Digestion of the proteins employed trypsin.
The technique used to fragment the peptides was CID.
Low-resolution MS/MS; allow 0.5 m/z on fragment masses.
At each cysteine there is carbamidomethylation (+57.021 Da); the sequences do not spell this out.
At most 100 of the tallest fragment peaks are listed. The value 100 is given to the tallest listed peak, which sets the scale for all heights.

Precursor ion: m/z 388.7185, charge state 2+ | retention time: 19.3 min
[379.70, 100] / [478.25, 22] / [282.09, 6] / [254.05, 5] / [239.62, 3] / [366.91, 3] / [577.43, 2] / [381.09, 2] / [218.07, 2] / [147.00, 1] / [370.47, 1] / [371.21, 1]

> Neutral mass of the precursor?
Taking the proton mass 1.00728 off the m/z and then multiplying by 2 gives 775.422 Da.

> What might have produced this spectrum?
  QAVPYAK | very high, 99%

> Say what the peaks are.
parent-H2O^2 = 379.70, y4 = 478.25, b3-NH3 = 282.09, y4^2 = 239.62, y5 = 577.43, y3 = 381.09, y2 = 218.07, y1 = 147.00

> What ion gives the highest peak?
m/z 379.70 is labelled parent-H2O^2, which refers to the whole peptide after loss of water.

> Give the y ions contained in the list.
y1, y2, y3, y4 and y5.